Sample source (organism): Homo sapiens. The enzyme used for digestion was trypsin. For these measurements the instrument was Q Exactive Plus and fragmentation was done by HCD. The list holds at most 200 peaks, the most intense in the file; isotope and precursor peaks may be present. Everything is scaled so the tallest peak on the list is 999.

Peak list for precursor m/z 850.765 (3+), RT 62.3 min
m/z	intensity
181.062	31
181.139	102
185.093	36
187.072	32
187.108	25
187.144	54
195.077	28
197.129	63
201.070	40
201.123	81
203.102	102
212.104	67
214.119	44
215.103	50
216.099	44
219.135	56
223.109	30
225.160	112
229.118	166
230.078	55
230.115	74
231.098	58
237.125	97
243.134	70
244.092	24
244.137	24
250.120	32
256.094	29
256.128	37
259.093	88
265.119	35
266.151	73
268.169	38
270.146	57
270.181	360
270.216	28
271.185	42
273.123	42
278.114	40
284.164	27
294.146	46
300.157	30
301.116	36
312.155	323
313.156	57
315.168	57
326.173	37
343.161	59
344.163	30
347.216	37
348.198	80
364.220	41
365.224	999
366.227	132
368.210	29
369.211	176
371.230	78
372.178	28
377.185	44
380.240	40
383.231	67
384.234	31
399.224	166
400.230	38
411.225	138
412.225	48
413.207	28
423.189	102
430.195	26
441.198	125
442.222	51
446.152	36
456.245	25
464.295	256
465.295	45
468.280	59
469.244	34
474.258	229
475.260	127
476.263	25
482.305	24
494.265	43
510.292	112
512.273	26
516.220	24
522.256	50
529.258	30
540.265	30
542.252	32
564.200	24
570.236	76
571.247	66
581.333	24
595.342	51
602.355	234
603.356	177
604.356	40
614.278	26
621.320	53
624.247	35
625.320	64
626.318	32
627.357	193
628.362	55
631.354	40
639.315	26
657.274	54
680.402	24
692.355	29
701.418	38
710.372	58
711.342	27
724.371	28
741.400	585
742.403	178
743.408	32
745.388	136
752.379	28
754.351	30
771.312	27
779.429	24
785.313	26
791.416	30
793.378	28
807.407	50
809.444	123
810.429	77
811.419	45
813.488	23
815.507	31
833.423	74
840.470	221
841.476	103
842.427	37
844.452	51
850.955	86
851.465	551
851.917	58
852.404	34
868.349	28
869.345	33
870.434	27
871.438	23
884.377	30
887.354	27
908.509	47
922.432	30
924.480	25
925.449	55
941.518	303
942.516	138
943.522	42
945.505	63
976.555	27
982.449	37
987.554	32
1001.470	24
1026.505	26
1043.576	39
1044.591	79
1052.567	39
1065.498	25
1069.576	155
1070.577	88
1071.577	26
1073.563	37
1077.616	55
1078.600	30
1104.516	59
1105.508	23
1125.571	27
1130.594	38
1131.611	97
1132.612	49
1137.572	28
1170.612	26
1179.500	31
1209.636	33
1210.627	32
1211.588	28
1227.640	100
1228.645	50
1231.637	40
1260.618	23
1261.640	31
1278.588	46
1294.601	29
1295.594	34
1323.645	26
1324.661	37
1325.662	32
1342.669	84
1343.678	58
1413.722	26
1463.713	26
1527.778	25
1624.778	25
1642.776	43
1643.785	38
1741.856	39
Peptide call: GLVEPVDVVDNADGTQTVNYVPSR(+6.02) (0.99)
Elemental formula: C103[13C]6H174N30O40
Share of listed intensity explained: 53%
Backbone bonds with an ion: 19 of 23
Source protein: Filamin-A (FLNA, P21333)
Protein positions: 1492-1515
Observed mass: 2549.273 Da
Peak identities: 181.139 is y1 | 185.093 is int. PS | 187.072 is int. AD | 187.108 is int. VD-28 | 197.129 is int. PV | 201.123 is int. TV | 212.104 is int. TQ-18 | 214.119 is int. VN | 215.103 is int. VD | 229.118 is int. VE | 230.078 is int. DN | 230.115 is int. TQ | 244.092 is int. ADG | 250.120 is int. NY-28 | 268.169 is y2 | 270.181 is b3 | 271.185 is b3+i | 278.114 is int. NY | 301.116 is int. DNA | 312.155 is int. PVD | 313.156 is int. PVD+i | 315.168 is int. TVN | 326.173 is int. VEP | 347.216 is y3-18 | 348.198 is y3-17 | 365.224 is y3 | 366.227 is y3+i | 371.230 is a4 | 377.185 is int. VNY | 399.224 is b4 | 400.230 is b4+i | 411.225 is int. PVDV | 412.225 is int. PVDV+i | 441.198 is int. EPVD | 464.295 is y4 | 465.295 is y4+i | 510.292 is int. PVDVV | 595.342 is b6 | 625.320 is int. PVDVVD | 626.318 is int. PVDVVD+i | 627.357 is y5 | 628.362 is y5+i | 692.355 is b7-18 | 710.372 is b7 | 724.371 is y6-17 | 741.400 is y6 | 742.403 is y6+i | 743.408 is y6+2i | 809.444 is b8 | 840.470 is y7 | 841.476 is y7+i | 908.509 is b9 | 924.480 is y8-17 | 941.518 is y8 | 942.516 is y8+i | 943.522 is y8+2i | 1069.576 is y9 | 1070.577 is y9+i | 1071.577 is y9+2i | 1137.572 is b11 | 1170.612 is y10 | 1209.636 is y11-18 | 1227.640 is y11 | 1228.645 is y11+i | 1323.645 is b13 | 1324.661 is y12-18 | 1325.662 is y12-18+i | 1342.669 is y12 | 1343.678 is y12+i | 1413.722 is y13 | 1463.713 is b15-18 | 1624.778 is y15-18 | 1642.776 is y15 | 1643.785 is y15+i | 1741.856 is y16